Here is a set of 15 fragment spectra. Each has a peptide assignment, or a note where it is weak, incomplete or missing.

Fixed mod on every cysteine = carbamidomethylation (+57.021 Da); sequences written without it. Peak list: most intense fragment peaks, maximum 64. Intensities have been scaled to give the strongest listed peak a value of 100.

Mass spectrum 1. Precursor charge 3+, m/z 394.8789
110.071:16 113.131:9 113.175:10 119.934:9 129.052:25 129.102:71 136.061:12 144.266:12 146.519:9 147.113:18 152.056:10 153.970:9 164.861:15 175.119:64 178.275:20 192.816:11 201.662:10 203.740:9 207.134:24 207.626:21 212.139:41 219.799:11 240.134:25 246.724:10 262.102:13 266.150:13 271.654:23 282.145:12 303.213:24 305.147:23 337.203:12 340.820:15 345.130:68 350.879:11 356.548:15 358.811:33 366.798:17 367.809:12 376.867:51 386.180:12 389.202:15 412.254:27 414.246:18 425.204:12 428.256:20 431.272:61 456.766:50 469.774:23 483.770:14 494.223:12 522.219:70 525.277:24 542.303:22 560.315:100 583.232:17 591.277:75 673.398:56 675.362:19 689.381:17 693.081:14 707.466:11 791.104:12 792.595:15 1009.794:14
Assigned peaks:
m/z 175.119: y1 +R
m/z 303.213: y2 +K
m/z 431.272: y3 +Q
m/z 560.315: y4 +E
m/z 673.398: y5 +L
m/z 337.203: y5^2+
m/z 414.246: y3-17
m/z 207.626: y3-17^2+
m/z 542.303: y4-18
m/z 271.654: y4-18^2+
m/z 428.256: y7-98^2+
m/z 212.139: b2-18
m/z 412.254: b4-98
m/z 389.202: p-17^3+
Possible sequences:
#1 KTS[+79.9663]LLEQKR (confidence 90%)
#2 KT[+79.9663]SLLEQKR (confidence 5%)

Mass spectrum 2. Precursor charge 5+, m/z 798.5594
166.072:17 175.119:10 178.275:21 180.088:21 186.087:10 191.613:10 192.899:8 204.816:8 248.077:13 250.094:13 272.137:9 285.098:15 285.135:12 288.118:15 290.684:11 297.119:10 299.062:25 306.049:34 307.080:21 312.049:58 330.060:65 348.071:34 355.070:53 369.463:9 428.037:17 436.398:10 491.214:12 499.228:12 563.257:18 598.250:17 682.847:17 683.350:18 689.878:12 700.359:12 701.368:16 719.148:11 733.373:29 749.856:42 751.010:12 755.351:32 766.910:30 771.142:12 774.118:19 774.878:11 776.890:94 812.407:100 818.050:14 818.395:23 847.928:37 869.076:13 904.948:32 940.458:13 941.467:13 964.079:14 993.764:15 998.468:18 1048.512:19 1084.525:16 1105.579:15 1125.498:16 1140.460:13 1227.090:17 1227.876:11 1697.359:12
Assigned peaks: nothing assigned
Possible sequences: none found

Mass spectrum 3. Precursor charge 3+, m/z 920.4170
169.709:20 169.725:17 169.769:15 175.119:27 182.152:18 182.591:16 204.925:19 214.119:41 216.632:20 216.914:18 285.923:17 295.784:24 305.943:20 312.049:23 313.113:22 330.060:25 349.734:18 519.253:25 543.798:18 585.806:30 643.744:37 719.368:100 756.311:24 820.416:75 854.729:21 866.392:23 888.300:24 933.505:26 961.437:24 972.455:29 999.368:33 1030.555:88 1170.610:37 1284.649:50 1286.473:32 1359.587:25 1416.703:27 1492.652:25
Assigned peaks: nothing assigned
Possible sequences: no peptide assigned

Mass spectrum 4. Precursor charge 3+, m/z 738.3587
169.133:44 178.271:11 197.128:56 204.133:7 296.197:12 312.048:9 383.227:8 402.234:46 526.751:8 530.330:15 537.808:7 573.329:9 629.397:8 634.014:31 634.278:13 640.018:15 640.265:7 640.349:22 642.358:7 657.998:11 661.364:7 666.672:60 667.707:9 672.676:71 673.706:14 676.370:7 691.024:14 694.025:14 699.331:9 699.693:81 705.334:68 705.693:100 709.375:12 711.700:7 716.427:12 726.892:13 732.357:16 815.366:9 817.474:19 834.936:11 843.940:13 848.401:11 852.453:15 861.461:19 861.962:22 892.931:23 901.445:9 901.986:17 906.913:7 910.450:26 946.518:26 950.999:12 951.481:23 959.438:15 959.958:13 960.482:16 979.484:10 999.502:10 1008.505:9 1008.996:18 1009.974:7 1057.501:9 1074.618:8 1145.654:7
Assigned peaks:
m/z 204.133: y2 +GK
m/z 402.234: y4 +PT
m/z 530.330: y5 +K
m/z 629.397: y6 +V
m/z 716.427: y7 +S
m/z 817.474: y8 +T
m/z 946.518: y9 +E
m/z 1074.618: y10 +K
m/z 537.808: y10^2+
m/z 1145.654: y11 +A
m/z 573.329: y11^2+
m/z 959.438: y17^2+
m/z 1057.501: y19^2+ +PV
m/z 705.334: y19^3+
m/z 197.128: b2 +VP
m/z 296.197: b3 +V
m/z 383.227: b4 +S
m/z 634.278: b11^2+
m/z 676.370: y13-98^2+
m/z 726.892: y14-98^2+
m/z 906.913: y16-18^2+
m/z 910.450: y17-98^2+
m/z 1008.505: y19-98^2+
m/z 169.133: a2
m/z 705.693: p-98^3+
m/z 732.357: p-18^3+
m/z 1008.996: y19-98^2+ iso1
Possible sequences:
#1 VPVSS[+79.9663]ITS[+79.9663]HAKETSVKPTGK (confidence 75%)
#2 VPVS[+79.9663]SITS[+79.9663]HAKETSVKPTGK (confidence 10%)
#3 VPVSS[+79.9663]IT[+79.9663]SHAKETSVKPTGK (confidence 5%)

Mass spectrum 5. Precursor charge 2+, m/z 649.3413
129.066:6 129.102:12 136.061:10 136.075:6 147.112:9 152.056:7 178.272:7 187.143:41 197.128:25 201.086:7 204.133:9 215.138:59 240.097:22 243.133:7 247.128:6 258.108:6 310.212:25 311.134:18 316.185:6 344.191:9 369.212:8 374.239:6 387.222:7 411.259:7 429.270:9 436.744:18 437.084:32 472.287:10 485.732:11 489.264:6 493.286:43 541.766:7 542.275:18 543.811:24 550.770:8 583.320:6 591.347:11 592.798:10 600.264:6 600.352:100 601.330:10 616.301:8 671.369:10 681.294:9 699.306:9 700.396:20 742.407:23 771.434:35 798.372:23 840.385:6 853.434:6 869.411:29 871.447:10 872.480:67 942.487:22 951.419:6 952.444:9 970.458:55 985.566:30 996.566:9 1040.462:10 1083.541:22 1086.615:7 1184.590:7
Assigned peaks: nothing assigned
Possible sequences: no confident match

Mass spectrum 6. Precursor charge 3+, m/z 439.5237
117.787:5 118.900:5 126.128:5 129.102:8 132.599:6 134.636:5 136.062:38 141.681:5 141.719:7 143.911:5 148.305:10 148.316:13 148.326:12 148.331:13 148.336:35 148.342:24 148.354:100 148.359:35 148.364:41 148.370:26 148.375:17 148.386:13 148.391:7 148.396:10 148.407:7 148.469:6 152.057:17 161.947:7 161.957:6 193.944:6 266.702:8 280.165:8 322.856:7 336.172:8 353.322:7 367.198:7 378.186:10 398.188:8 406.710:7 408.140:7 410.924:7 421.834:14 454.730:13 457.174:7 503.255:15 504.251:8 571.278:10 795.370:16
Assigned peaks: nothing assigned
Possible sequences: not identified

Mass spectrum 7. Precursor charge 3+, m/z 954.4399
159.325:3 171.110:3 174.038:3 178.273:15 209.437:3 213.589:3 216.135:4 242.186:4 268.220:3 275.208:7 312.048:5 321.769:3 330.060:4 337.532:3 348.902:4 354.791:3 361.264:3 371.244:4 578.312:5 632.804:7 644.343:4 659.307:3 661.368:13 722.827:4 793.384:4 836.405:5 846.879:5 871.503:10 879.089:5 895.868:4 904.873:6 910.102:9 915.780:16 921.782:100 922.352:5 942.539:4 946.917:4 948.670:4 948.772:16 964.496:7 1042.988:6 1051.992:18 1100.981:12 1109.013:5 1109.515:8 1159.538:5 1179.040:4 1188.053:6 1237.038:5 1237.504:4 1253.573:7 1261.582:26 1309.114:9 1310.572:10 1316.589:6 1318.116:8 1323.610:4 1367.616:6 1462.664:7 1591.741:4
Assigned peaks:
m/z 275.208: y2 +KK
m/z 578.312: y5 +ESS
m/z 836.405: y7 +EE
m/z 964.496: y8 +K
m/z 632.804: y11^2+ +GNE
m/z 895.868: y15^2+
m/z 1100.981: y19^2+
m/z 1237.038: y22^2+ +GTN
m/z 1310.572: y23^2+ +F
m/z 242.186: b2 +KL
m/z 661.368: b6
m/z 871.503: b8 +PI
m/z 942.539: b9 +A
m/z 216.135: y4-18^2+
m/z 1462.664: y13-98
m/z 846.879: y15-98^2+
m/z 946.917: y17-98^2+
m/z 1051.992: y19-98^2+
m/z 1109.013: y20-98^2+
m/z 1159.538: y21-98^2+
m/z 1188.053: y22-98^2+
m/z 1261.582: y23-98^2+
m/z 1318.116: y24-98^2+
m/z 371.244: b3-18
m/z 644.343: b6-17
m/z 1309.114: b24-98^2+
m/z 361.264: a3
m/z 921.782: p-98^3+
m/z 948.772: p-17^3+
m/z 1109.515: y20-98^2+ iso1
Possible sequences:
#1 KLFGTNPIAETEES[+79.9663]GNEKEEESSKK (confidence 85%)
#2 KLFGTNPIAET[+79.9663]EESGNEKEEESSKK (confidence 15%)

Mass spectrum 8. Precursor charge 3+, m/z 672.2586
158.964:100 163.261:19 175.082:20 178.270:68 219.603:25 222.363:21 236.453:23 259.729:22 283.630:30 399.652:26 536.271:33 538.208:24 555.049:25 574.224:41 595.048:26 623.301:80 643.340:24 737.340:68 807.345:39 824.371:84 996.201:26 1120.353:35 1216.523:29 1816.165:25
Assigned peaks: nothing assigned
Possible sequences: unknown

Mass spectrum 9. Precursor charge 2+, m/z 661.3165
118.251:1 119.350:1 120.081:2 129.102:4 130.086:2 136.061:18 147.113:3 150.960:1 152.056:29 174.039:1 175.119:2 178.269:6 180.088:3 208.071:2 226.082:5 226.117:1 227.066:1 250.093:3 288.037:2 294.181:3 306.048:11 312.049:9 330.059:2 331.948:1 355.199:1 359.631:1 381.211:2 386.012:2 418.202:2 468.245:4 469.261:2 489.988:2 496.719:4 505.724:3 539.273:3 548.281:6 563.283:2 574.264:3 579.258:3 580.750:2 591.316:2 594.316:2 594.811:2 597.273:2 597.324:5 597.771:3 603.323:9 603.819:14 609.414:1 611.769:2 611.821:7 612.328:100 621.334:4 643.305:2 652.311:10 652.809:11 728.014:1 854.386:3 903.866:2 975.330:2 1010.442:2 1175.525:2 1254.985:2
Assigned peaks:
m/z 147.113: y1 +K
m/z 294.181: y2 +F
m/z 381.211: y3 +S
m/z 468.245: y4 +S
m/z 854.386: b7
m/z 1175.525: b10 +SSF
m/z 129.102: y1-18
m/z 130.086: y1-17
m/z 574.264: y10-18^2+
m/z 469.261: b4-98
m/z 1010.442: b9-18
m/z 505.724: b9-18^2+
m/z 539.273: b10-98^2+
m/z 579.258: b10-18^2+
m/z 612.328: p-98^2+
m/z 652.311: p-18^2+
m/z 652.809: p-17^2+
m/z 120.081: Imm-F
Possible sequences:
#1 RRSS[+79.9663]SSISSFK (confidence 30%)
#2 RRS[+79.9663]SSSISSFK (confidence 25%)
#3 RRSSS[+79.9663]SISSFK (confidence 25%)
#4 RRSSSS[+79.9663]ISSFK (confidence 20%)

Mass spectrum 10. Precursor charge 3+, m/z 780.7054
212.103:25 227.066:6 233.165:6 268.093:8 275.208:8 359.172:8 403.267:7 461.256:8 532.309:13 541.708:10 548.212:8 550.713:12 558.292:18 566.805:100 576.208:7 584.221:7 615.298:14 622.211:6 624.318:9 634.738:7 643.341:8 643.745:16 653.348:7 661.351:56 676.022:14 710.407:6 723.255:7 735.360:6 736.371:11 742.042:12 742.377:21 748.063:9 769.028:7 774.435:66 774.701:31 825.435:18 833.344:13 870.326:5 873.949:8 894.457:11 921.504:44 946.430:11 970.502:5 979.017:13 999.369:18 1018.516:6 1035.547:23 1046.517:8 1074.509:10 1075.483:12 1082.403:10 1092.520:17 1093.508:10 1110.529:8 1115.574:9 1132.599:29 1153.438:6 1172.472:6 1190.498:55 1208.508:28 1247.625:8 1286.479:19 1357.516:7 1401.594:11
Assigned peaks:
m/z 275.208: y2 +KK
m/z 403.267: y3 +Q
m/z 532.309: y4 +E
m/z 661.351: y5 +E
m/z 774.435: y6 +I
m/z 921.504: y7 +F
m/z 461.256: y7^2+
m/z 1035.547: y8 +N
m/z 1132.599: y9 +P
m/z 566.805: y9^2+
m/z 1247.625: y10 +D
m/z 624.318: y10^2+
m/z 873.949: y14^2+
m/z 979.017: y16^2+ +PL
m/z 1208.508: b10
m/z 643.341: y5-18
m/z 1018.516: y8-17
m/z 1115.574: y9-17
m/z 558.292: y9-17^2+
m/z 736.371: y12-18^2+
m/z 970.502: y16-17^2+
m/z 576.208: b5-18
m/z 833.344: b7-18
m/z 946.430: b8-18
m/z 1110.529: b10-98
m/z 1190.498: b10-18
m/z 1401.594: b12-18
m/z 774.701: p-18^3+
m/z 212.103: internal PN
m/z 359.172: internal PNF
m/z 710.407: internal PLKELE
Possible sequences:
#1 ESS[+79.9663]PLKELEDPNFIEEQKK (confidence 80%)
#2 ES[+79.9663]SPLKELEDPNFIEEQKK (confidence 20%)

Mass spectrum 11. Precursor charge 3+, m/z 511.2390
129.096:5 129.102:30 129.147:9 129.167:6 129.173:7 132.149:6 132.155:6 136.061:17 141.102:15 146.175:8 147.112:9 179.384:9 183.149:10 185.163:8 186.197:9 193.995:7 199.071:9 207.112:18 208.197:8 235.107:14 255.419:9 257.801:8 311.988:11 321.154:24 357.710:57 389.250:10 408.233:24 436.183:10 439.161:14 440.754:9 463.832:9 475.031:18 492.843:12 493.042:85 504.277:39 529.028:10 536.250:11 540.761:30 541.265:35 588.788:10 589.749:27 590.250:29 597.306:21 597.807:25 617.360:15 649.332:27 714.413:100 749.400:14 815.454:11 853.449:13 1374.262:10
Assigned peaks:
m/z 147.112: y1 +K
m/z 389.250: y3 +NK
m/z 504.277: y4 +D
m/z 617.360: y5 +I
m/z 714.413: y6 +P
m/z 357.710: y6^2+
m/z 815.454: y7 +T
m/z 408.233: y7^2+
m/z 129.102: y1-18
m/z 199.071: b2-18
Possible sequences:
#1 ESS[+79.9663]VSFTPIDNKK (confidence 35%)
#2 ES[+79.9663]SVSFTPIDNKK (confidence 35%)
#3 ESSVS[+79.9663]FTPIDNKK (confidence 25%)

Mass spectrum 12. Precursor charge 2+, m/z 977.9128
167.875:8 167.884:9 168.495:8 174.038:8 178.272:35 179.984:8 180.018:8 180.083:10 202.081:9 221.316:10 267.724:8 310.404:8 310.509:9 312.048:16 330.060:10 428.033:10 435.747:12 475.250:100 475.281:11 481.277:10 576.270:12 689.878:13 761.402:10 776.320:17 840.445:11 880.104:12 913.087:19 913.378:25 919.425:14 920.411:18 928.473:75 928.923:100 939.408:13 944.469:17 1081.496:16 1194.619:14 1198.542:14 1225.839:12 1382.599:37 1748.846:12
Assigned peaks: nothing assigned
Possible sequences: none found

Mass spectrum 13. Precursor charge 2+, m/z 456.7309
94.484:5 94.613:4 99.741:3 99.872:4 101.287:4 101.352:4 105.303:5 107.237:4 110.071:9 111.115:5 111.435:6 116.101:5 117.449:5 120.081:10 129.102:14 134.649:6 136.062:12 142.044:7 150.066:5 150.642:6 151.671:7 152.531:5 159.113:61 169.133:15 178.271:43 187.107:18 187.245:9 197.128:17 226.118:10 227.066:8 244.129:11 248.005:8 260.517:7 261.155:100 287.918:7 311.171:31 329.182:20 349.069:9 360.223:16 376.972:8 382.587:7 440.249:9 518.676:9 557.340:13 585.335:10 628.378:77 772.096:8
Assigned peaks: nothing assigned
Possible sequences: unknown

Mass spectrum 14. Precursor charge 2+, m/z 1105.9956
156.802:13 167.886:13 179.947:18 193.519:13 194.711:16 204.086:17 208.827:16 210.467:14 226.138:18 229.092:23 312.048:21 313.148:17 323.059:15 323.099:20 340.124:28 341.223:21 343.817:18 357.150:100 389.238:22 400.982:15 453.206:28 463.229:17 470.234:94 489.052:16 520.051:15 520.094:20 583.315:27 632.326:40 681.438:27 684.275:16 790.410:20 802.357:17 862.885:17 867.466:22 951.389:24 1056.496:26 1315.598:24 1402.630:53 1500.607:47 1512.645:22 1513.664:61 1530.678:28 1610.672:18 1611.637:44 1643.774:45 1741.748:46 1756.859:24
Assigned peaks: nothing assigned
Possible sequences: unassigned

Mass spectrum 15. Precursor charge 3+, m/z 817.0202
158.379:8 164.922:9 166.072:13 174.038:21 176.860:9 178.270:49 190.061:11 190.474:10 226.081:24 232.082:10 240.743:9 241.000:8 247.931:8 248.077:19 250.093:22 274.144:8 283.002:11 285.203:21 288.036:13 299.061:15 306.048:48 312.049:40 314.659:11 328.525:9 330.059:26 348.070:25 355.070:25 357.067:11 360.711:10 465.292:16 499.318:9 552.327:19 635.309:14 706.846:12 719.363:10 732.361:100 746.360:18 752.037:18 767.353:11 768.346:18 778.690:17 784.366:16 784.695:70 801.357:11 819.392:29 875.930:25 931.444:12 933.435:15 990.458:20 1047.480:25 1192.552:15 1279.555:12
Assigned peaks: nothing assigned
Possible sequences: no reliable match

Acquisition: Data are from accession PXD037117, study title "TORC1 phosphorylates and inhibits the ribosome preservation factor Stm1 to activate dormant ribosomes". The study's record names Saccharomyces cerevisiae and Homo sapiens. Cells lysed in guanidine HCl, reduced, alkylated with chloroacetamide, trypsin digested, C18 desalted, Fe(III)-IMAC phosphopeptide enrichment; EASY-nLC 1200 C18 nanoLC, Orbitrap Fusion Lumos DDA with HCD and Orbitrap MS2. What were the spectra measured on? Orbitrap Fusion Lumos.